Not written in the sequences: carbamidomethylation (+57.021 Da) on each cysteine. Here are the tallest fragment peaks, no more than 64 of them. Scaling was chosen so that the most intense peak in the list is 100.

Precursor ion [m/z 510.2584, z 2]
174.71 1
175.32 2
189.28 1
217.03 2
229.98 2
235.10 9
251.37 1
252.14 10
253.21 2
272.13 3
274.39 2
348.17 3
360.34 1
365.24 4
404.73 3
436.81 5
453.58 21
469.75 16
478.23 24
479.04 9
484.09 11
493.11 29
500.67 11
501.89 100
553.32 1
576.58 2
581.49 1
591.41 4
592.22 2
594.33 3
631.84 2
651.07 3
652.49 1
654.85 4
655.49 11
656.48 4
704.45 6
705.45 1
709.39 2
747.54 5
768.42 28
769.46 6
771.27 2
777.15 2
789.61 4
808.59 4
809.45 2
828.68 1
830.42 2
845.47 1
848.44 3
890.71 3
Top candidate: NHLM(ox)YAVR [98%]
Monoisotopic mass: 1018.5018 Da; Cleavages seen: 4 of 7; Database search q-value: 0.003; Protein match: TSC22 domain family protein 3 (TSC22D3, Q99576); Protein's organism: Homo sapiens; Measured neutral mass: 1018.502 Da; Order not fixed by the main ion series: M4-V7
Interpreted peaks: 235.10 b2-17 | 252.14 b2 | 348.17 b3-17 | 365.24 b3 | 453.58 y7(2+) | 655.49 y5 | 656.48 y5 iso1 | 768.42 y6 | 769.46 y6 iso1 | 845.47 b7

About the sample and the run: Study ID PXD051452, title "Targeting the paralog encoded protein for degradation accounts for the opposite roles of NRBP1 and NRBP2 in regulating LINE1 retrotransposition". The sample derives from Homo sapiens. Sample conditions: strain: MCF-7; material: cells; extract: immunoprecipitate, in-gel trypsin digest. Proteins were cut into peptides with trypsin. Expect fragment mass errors of up to 0.5 m/z.